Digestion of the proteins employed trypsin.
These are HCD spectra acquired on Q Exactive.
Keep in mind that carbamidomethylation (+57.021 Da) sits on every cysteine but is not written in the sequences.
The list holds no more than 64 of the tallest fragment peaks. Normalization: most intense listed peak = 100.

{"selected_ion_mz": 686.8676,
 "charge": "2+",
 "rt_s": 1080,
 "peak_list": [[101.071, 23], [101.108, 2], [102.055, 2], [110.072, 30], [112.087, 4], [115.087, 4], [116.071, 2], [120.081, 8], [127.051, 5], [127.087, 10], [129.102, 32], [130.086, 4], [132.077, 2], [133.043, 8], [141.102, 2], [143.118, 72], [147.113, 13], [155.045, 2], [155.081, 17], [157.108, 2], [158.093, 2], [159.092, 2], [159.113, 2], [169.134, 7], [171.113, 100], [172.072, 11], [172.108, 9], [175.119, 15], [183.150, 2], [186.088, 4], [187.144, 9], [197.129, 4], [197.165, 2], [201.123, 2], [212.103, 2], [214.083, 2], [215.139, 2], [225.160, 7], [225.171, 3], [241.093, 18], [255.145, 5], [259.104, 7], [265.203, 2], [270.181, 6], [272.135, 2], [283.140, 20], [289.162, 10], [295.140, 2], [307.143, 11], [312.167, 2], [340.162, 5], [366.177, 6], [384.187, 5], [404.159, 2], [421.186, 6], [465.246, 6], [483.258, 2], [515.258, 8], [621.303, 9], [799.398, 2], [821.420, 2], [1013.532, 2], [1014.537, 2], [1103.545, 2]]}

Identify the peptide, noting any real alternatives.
{"AVVPGQTVSLNCK": "99%"}

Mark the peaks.
101.071 [Q immonium], 101.108 [K immonium], 129.102 [y1-18], 130.086 [y1-17], 133.043 [C(cam) immonium], 143.118 [a2], 147.113 [y1], 171.113 [b2], 270.181 [b3], 283.140 [internal PGQ], 307.143 [y2], 384.187 [internal PGQT], 404.159 [y3-17], 421.186 [y3], 483.258 [internal PGQTV], 621.303 [y5], 821.420 [y7], 1103.545 [y10]

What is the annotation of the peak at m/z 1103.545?
The ion observed at m/z 1103.545 is y10. It represents the last 10 residues (PGQTVSLNCK), charge 1+.